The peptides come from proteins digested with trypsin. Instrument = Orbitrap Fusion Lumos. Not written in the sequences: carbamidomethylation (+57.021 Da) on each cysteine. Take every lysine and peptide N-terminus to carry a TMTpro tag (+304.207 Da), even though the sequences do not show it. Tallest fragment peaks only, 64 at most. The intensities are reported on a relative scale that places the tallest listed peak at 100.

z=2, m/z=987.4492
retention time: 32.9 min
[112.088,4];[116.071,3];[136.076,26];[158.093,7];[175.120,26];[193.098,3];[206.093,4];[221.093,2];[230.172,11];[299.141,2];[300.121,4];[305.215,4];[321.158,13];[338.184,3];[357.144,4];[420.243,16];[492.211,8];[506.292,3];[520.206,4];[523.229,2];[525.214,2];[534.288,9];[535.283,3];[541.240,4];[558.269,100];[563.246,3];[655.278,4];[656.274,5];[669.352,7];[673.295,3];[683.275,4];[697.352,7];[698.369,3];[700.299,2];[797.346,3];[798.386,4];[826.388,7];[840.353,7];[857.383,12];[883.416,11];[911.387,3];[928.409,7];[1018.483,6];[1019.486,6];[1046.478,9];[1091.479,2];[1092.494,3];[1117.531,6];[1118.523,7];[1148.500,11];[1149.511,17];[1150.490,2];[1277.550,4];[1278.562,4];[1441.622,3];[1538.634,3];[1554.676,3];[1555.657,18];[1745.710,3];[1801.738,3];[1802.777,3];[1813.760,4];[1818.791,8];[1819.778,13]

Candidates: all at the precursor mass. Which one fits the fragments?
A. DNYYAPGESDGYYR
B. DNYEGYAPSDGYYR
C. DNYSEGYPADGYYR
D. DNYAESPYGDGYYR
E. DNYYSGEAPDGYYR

Candidate B: DNYEGYAPSDGYYR.

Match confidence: very strong, 99%
Interpreted peaks:
558.27	y4
136.08	Imm-Y
175.12	y1
420.24	b1
321.16	y2-NH3
857.38	y7
1148.50	y10
883.42	b5
534.29	b2
1046.48	b6
697.35	b3
826.39	b4
840.35	y7-NH3
669.35	a3
158.09	y1-NH3
1019.49	a6+i
1018.48	a6
656.27	y5-NH3
1278.56	y11+i
357.14	internal-PSDG
520.21	internal-PSDGY
541.24	y4-NH3
300.12	internal-PSD
1277.55	y11
112.09	Imm-R-NH3
305.22	tag ion
683.28	internal-PSDGYY
338.18	y2
673.30	y5
506.29	a2
193.10	internal-GY-CO
911.39	y8-NH3
221.09	internal-GY
1091.48	y9